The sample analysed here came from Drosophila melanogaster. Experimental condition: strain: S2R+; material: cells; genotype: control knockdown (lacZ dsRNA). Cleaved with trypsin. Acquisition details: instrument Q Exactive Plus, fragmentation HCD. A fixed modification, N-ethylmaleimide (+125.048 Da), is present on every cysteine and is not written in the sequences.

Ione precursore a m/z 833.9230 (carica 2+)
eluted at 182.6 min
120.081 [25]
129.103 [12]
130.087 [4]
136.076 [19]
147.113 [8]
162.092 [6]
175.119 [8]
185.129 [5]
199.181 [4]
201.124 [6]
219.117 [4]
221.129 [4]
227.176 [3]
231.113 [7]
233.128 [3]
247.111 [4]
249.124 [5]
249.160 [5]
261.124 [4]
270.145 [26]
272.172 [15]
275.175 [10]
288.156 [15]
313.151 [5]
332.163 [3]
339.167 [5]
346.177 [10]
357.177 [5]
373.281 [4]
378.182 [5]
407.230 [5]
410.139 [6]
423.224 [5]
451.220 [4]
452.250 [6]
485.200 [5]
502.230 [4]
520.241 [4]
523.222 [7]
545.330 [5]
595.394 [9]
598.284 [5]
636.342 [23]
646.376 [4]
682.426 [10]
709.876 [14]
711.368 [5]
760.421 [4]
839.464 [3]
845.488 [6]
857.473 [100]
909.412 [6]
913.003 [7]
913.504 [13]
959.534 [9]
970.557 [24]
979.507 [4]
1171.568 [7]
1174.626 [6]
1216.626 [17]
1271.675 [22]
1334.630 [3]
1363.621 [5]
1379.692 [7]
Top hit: FTFPSQNYSPLLPR 0.90
Molecular formula: C79H115N19O21
Monoisotopic mass: 1665.8515 Da
Protein: GH15225p (Ulp1, Q9VWK5)
Residues: 127-140
Taxon: Drosophila melanogaster
Peak assignments:
120.081: imm F
136.076: imm Y
175.119: y1
221.129: a2
231.113: b2-H2O
249.124: b2
272.172: y2
313.151: int PSQ
332.163: int FPS
346.177: int TFP
378.182: b3-H2O
595.394: y5
636.342: y11++
682.426: y6
709.876: y12++
845.488: y7
959.534: y8
1174.626: y10
1271.675: y11